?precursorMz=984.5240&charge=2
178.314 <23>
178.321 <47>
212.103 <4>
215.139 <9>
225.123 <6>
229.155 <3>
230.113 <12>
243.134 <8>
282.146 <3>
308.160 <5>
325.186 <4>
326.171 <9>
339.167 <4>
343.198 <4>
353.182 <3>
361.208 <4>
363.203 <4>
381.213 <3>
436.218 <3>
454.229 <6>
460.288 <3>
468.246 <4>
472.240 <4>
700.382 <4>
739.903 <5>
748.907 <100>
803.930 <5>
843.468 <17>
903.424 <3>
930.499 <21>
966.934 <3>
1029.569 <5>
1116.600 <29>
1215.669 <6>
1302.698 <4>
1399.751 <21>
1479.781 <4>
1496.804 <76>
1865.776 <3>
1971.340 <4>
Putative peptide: ELTQPPSVSVSPGQTARIT
Probability: 0.99
Also possible: nothing close
Elemental formula: C84H142N24O30 | Calculated mass: 1967.0324 Da | Precursor error: +0.5 ppm | Explained intensity: 77% | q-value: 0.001 | Precursor neutral mass: 1967.033 Da
Annotated peaks:
212.103  internal-TQ-H2O
215.139  a(2)
225.123  b(2)-H2O
230.113  internal-TQ
243.134  b(2)
282.146  internal-PPS
325.186  internal-LTQ-H2O
326.171  b(3)-H2O
343.198  internal-LTQ
381.213  internal-PPSV
454.229  b(4)-H2O
460.288  y(4)
468.246  internal-PPSVS
472.240  b(4)
700.382  y(14) 2+
739.903  y(15)-H2O 2+
748.907  y(15) 2+
803.930  y(16)-H2O 2+
843.468  y(8)
930.499  y(9)
1029.569  y(10)
1116.600  y(11)
1215.669  y(12)
1302.698  y(13)
1399.751  y(14)
1479.781  y(15)-NH3
1496.804  y(15)

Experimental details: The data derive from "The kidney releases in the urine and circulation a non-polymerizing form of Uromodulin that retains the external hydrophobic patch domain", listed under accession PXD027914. Material from Homo sapiens was analysed. The sample: method: Orbitrap Fusion Lumos, chymotrypsin digest, EThcD. enzyme=chymotrypsin. Tandem mass spectra were obtained by HCD.